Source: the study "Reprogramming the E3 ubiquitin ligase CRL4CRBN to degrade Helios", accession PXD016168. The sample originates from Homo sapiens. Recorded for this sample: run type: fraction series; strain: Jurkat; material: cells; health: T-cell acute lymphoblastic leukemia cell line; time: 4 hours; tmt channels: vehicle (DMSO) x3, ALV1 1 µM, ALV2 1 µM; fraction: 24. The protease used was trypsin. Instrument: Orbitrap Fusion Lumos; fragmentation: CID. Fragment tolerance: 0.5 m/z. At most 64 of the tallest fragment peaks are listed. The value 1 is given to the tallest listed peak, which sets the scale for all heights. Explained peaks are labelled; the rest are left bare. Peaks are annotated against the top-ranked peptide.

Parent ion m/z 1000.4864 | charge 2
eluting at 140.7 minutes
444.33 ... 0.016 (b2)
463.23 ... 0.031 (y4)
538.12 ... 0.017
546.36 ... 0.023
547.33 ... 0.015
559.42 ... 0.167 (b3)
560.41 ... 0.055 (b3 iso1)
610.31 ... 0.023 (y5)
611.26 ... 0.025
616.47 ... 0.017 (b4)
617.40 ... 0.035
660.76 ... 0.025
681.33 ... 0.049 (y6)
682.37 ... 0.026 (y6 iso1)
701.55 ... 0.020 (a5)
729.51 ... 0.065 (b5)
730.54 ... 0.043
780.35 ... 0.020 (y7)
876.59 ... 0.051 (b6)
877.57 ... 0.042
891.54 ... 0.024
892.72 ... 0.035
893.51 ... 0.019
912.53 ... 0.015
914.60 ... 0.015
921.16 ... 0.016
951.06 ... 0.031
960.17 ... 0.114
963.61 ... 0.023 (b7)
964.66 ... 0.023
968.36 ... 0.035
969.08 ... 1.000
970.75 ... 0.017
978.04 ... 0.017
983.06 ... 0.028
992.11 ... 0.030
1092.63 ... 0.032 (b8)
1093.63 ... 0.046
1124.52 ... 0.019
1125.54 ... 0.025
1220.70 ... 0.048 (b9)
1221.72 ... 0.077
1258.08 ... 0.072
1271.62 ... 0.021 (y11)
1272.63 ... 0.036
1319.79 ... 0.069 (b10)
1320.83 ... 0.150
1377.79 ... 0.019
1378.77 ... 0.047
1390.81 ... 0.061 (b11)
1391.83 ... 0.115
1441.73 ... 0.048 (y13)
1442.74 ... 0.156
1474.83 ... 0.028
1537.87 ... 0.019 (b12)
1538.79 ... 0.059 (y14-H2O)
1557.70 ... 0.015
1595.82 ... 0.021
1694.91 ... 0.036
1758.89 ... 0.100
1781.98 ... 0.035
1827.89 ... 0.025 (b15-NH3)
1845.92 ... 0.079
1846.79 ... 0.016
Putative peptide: [TMT6plex]-TLDGIFSEQVAM[Oxidation]GYSH [firm, 99%]
PTMs: a TMT 6/10/11-plex tag on the N-terminus and oxidation on M12
Precursor error: +1.1 ppm
Explained intensity: 26%
Bond coverage: 11 of 15
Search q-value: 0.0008
From protein: Protein RCC2 (RCC2, Q9P258)
Location: 480-495
Organism: Homo sapiens
Measured neutral mass: 1998.958 Da
Peptide ends: one end was not made by the enzyme